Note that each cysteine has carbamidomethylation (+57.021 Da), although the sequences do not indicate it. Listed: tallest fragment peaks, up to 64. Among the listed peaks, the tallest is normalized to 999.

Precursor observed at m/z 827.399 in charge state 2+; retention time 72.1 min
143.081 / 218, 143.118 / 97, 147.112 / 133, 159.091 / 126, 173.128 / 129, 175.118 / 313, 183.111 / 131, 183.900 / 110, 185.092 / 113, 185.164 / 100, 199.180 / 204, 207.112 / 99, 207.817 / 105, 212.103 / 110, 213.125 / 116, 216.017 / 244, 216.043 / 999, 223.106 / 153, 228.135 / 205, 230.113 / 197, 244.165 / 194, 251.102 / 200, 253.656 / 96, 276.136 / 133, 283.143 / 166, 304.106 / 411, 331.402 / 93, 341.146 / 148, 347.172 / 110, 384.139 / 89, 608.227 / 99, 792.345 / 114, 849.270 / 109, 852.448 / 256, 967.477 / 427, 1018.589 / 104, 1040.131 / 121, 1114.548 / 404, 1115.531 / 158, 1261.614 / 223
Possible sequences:
  AASYFFDGSSYAIVR 99%
Mods: none
Bonds covered: 7 of 14
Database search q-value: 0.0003
Protein: Laminin subunit alpha-4 (LAMA4, A0A3Q1N9E9)
Species: Bos taurus
Observed mass: 1652.783 Da
Peak assignments:
143.081  b(2)
175.118  y(1)
212.103  b(3)-H2O
230.113  b(3)
852.448  y(8)
967.477  y(9)
1114.548  y(10)
1261.614  y(11)

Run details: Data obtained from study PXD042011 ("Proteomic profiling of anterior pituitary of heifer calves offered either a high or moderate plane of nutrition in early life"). Source organism: Bos taurus. Conditions of this sample: material: anterior pituitary; time: 21 weeks of age. The proteins were cleaved with trypsin. Note that the data were acquired on Q Exactive HF with HCD fragmentation.